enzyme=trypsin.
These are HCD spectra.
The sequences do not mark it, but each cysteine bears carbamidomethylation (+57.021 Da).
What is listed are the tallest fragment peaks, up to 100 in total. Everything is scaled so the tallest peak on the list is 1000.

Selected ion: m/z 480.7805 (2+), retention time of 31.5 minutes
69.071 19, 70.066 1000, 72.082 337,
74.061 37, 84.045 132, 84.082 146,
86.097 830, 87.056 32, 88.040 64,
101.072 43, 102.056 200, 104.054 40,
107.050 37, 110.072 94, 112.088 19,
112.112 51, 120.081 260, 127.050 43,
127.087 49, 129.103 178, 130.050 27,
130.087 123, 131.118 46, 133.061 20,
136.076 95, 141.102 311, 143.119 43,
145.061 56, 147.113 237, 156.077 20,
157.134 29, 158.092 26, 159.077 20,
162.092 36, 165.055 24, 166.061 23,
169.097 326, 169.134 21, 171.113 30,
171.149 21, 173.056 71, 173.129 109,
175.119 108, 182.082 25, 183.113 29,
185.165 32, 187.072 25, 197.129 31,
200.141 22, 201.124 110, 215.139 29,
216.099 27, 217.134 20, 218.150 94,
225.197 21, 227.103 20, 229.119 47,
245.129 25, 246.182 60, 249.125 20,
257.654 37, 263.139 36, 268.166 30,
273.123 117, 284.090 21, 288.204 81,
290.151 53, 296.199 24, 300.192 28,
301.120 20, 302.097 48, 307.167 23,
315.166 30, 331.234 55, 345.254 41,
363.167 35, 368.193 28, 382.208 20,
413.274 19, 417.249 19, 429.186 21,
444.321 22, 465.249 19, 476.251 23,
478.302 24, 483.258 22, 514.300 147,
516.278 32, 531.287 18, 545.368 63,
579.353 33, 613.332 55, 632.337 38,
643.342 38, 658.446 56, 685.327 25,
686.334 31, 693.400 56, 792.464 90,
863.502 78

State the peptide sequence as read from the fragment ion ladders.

The precursor has m/z 480.7805 and charge 2+, which gives a neutral mass of 959.546 Da.

From a start of water plus a proton (19.018), the y ions read from the C-terminal end:
y1 147.113: +128.095 = K
y2 218.150: +71.037 = A
y3 331.234: +113.084 = L/I
y4 478.302: +147.068 = F
y5 579.353: +101.051 = T
y6 693.400: +114.047 = N
y7 792.464: +99.064 = V
y8 863.502: +71.038 = A
What remains between the final y ion and the whole peptide (MH+)? 97.05 = P

In the b series, reading runs from the N-terminus and begins at a proton (1.007):
b2 169.097: +168.090 = maybe A + P; order not shown
b3 268.166: +99.069 = V
b4 382.208: +114.042 = N
b5 483.258: +101.050 = T

Sequence matched: PAVNTFLAK (theoretical mass 959.544 Da). Caveat: nothing in these steps tells L from I.

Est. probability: 0.99
Matched peaks: [(70.066, "imm P"), (72.082, "imm V"), (74.061, "imm T"), (84.082, "imm K-NH3"), (86.097, "imm L/I"), (87.056, "imm N"), (120.081, "imm F"), (129.103, "y1-H2O"), (130.087, "y1-NH3"), (141.102, "a2"), (143.119, "int AV-CO"), (147.113, "y1"), (169.097, "b2"), (171.113, "int AV"), (200.141, "y2-H2O"), (201.124, "y2-NH3"), (216.099, "int NT"), (218.150, "y2"), (249.125, "int TF"), (268.166, "b3"), (315.166, "int VNT"), (331.234, "y3"), (363.167, "int NTF"), (382.208, "b4"), (465.249, "b5-H2O"), (476.251, "int NTFL"), (478.302, "y4"), (483.258, "b5"), (579.353, "y5"), (693.400, "y6"), (792.464, "y7"), (863.502, "y8")]